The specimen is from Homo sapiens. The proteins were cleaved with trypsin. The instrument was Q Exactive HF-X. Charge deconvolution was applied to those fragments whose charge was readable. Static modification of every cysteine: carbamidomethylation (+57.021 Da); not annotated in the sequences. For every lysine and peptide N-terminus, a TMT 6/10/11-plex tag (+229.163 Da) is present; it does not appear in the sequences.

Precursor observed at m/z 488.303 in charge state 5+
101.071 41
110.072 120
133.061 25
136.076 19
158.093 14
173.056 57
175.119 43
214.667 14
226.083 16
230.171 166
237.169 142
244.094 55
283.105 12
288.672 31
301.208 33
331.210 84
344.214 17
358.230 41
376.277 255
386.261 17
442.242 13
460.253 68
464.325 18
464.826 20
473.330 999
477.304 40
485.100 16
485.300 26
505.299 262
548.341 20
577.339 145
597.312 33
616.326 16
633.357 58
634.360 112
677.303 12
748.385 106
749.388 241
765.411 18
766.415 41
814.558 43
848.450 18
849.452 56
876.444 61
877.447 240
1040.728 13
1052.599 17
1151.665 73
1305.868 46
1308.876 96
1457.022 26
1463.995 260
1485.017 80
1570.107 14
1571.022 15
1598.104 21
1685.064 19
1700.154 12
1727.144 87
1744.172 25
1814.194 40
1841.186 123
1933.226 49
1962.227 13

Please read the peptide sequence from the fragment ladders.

The precursor's neutral mass is 2436.479 Da, given m/z 488.303 and charge 5+.

Start at 19.018 (water plus a proton) and follow the y series from the C-terminus:
y1 175.119: +156.101 = R
y ion 331.210: +156.091 = possibly R, or G + V (order not shown)
y ion 460.253: +129.043 = E
y ion 597.312: +137.059 = H
Difference between MH+ and the last y ion: 1840.17 = a gap of unknown composition

b ladder (N-terminus first), start = proton (1.007):
b1 344.214: +343.207 = N with the terminal +229.16
b3 814.558: +470.344 = possibly K(+229.16) + L/I (order not shown)
b5 1040.728: +226.170 = perhaps L/I + L/I
b7 1485.017: +444.289 = possibly K(+229.16) + S (order not shown)
b8 1598.104: +113.087 = L/I
b9 1727.144: +129.040 = E
b10 1841.186: +114.042 = N

Putting the steps together: N[gap 470.344][gap 226.170][gap 444.289]LENHE[gap 156.091]R. This is not a full sequence. Read L as L or I.

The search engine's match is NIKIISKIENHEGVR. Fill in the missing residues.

470.344 Da is IK(+229.16), whose residues add up to 470.342.
226.170 Da is II, whose residues add up to 226.168.
444.289 Da is SK(+229.16), whose residues add up to 444.290.
156.091 Da is GV, whose residues add up to 156.090.
Whole peptide: calculated 2436.479 Da, measured 2436.479.

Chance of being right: 99%
Fragment assignments: 110.072 (imm H); 158.093 (y1-NH3); 175.119 (y1); 230.171 (whole tag); 331.210 (y3); 344.214 (b1); 442.242 (y4-H2O); 460.253 (y4); 464.325 (b4++); 464.826 (b4++ isotope); 597.312 (y5); 814.558 (b3); 1040.728 (b5); 1457.022 (a7); 1485.017 (b7); 1570.107 (a8); 1598.104 (b8); 1727.144 (b9); 1841.186 (b10)